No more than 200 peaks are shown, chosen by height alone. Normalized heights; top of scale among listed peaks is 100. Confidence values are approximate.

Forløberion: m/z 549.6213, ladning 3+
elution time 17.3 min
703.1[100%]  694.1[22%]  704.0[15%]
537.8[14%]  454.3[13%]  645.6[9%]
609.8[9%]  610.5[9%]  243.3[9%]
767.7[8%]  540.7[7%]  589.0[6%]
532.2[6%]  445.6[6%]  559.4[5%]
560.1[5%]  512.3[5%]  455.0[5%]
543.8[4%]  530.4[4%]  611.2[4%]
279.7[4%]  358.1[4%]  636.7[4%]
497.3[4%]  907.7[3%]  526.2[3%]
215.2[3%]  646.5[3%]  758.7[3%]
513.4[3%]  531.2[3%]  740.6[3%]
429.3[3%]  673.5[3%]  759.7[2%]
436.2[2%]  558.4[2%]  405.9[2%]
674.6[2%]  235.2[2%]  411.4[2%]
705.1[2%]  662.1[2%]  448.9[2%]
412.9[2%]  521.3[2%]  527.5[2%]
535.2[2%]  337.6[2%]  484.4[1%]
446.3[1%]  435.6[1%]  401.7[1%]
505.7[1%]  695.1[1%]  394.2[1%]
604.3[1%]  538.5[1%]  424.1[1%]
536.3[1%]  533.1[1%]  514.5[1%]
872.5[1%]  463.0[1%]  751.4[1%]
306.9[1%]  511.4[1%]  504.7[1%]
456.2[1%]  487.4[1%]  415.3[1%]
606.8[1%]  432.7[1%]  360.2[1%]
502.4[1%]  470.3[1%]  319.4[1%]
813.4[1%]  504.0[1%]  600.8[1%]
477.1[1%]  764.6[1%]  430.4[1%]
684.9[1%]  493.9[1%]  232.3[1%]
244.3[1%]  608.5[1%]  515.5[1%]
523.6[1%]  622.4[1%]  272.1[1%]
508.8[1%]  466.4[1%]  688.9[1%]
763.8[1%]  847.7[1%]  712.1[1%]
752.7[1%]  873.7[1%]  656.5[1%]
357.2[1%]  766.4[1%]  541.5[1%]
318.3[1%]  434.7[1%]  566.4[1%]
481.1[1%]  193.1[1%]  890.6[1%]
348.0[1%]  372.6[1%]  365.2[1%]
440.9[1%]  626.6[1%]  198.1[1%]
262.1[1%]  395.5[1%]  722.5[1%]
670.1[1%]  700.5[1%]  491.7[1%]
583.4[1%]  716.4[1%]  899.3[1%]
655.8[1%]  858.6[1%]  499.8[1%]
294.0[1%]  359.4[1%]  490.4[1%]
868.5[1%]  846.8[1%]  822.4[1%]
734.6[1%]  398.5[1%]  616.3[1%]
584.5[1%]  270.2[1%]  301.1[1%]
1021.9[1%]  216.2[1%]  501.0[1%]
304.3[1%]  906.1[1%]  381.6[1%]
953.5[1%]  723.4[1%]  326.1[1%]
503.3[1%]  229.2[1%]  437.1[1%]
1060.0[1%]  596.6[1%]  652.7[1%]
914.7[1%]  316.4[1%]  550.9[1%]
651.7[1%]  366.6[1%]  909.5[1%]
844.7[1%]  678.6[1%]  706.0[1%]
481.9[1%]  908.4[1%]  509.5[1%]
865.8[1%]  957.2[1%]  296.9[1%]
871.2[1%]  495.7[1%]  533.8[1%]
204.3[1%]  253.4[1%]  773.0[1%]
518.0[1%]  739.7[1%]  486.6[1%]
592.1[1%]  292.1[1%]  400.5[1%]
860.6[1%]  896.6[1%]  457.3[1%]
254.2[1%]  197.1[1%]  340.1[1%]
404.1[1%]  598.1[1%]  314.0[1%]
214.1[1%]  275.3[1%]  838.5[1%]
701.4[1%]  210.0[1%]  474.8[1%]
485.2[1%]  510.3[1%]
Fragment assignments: y5 = 558.4, y5++ = 279.7, y6 +D = 673.5, y7++ +H = 405.9, y8 +P = 907.7, y8++ = 454.3, y10++ +PI = 559.4, y11++ +T = 609.8, y12++ +A = 645.6, y13++ +D = 703.1, y14++ +E = 767.7, b2 +IE = 243.3, b3 +D = 358.1, b4 +A = 429.3, b5 +T = 530.4, b7 +PI = 740.6, y13-H2O++ = 694.1, precursor-H2O+++ = 543.8, b4 isotope = 430.4
Top candidate: IEDATPIPHDGTKPR (prob. 0.99)
PTMs: none | Calculated monoisotopic mass: 1645.8424 Da | Error: -0.2 ppm | Intensity explained: 48% | Bond coverage: 9 of 14 | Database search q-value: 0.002 | Precursor neutral mass: 1645.842 Da | Order not shown by the fragments: P6-I7, G11-R15

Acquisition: Experimental condition: organism: bioreactor sludge microbial community; material: anaerobic bioreactor sludge; treatment: oleate (C18:1); medium: oleate; extract: SDS-PAGE gel fraction, trypsin digest; method: nanoLC-MS/MS, LTQ-Orbitrap. Proteolytic enzyme: trypsin. The technique used to fragment the peptides was CID. Expect fragment mass errors of up to 0.5 m/z.